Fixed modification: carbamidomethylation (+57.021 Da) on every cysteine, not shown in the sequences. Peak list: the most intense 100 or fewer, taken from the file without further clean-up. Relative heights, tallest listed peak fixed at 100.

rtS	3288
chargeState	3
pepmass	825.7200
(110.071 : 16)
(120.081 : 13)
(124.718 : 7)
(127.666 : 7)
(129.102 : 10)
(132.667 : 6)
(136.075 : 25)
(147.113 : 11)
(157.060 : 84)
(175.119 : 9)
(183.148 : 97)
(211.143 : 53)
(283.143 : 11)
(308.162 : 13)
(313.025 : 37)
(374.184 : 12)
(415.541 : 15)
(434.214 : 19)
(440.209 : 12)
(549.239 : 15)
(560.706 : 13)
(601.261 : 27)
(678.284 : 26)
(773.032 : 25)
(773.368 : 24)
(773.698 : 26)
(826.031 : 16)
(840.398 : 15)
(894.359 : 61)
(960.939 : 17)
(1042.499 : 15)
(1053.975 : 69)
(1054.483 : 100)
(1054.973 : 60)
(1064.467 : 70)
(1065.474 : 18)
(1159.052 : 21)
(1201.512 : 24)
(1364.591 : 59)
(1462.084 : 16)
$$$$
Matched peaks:
1054.483: y17^2 M+1
183.148: int(PI-CO)
1064.467: y9
1053.975: y17^2
894.359: y7
1364.591: y11
211.143: int(PI)
601.261: y10^2
678.284: y5
773.698: y19^3 M+2
773.032: y19^3
136.075: immonium Y
1201.512: y10
773.368: y19^3 M+1
1159.052: y19^2
434.214: y3
1065.474: y9 M+1
960.939: y16^2
110.071: immonium H
549.239: y4
175.119: y1
Best hit: [Carbamyl]-NPIWNETLVYHGITDEDMQR via the M+1 peak
Match probability: 90%
Also possible: n/a
Chemical formula: C107H160N30O36S
Calculated monoisotopic mass: 2473.1332 Da
Intensity explained: 68%
Backbone bonds with an ion: 11 of 19
From protein: Rabphilin-3A (RPH3A, Q9Y2J0)
Location: 456-475
Species: Homo sapiens

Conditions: Biological source: Homo sapiens. For digestion, trypsin was used. These are HCD spectra.